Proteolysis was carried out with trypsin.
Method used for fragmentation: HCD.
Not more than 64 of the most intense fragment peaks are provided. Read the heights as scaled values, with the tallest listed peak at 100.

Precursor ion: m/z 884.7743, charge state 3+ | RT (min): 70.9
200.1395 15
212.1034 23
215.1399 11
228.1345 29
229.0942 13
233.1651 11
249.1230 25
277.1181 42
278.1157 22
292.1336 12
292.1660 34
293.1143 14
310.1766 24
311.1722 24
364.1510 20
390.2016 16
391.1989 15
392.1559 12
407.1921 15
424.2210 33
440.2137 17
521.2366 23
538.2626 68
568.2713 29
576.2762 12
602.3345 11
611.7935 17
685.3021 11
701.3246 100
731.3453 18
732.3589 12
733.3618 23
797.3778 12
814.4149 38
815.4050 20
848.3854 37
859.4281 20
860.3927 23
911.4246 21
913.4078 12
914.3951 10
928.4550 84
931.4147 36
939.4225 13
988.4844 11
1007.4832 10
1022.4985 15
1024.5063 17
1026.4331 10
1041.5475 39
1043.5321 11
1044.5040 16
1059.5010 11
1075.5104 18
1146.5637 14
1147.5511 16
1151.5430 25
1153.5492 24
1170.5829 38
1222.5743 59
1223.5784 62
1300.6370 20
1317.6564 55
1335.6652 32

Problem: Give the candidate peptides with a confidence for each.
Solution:
#1 YKPNVEQYEAIFELNLYNNYK | 0.99

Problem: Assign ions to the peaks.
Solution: y5 701.3246; y7 928.4550; y4 538.2626; b10 isotope 1223.5784; b10 1222.5743; y10 1317.6564; internal-FE 277.1181; y8 1041.5475; y6 814.4149; y9 1170.5829; b2 292.1660; y3 424.2210; b11 1335.6652; internal-LN 228.1345; internal-PNVEQ 568.2713; internal-FE-CO 249.1230; b9 1151.5430; y2 310.1766; internal-PNV 311.1722; y9-NH3 1153.5492; b12-NH3++ 733.3618; y4-NH3 521.2366; internal-PN 212.1034; internal-YN 278.1157; y7-NH3 911.4246; internal-YEA 364.1510; b7 859.4281; y10-NH3 1300.6370; internal-PNVE 440.2137; b10++ 611.7935; y8-NH3 1024.5063; internal-IFE 390.2016; internal-LN-CO 200.1395; b8 1022.4985; y3-NH3 407.1921; internal-NLY 391.1989; internal-YE 293.1143; internal-NN 229.0942; internal-YNN 392.1559; y6-NH3 797.3778; b9++ 576.2762; b5 602.3345

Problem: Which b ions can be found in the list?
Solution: b2, b5, b7, b8, b9, b10 and b11.

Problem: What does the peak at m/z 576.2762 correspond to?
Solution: m/z 576.2762 is assigned as b9++, that is, the first 9 residues (YKPNVEQYE), charge 2+.

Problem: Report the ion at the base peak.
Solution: The peak at m/z 701.3246 is the ion y5, which here means the last 5 residues (YNNYK), charge 1+.

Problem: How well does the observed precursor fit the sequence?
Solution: Referenced to the computed m/z of 884.7709, the error is +3.9 ppm.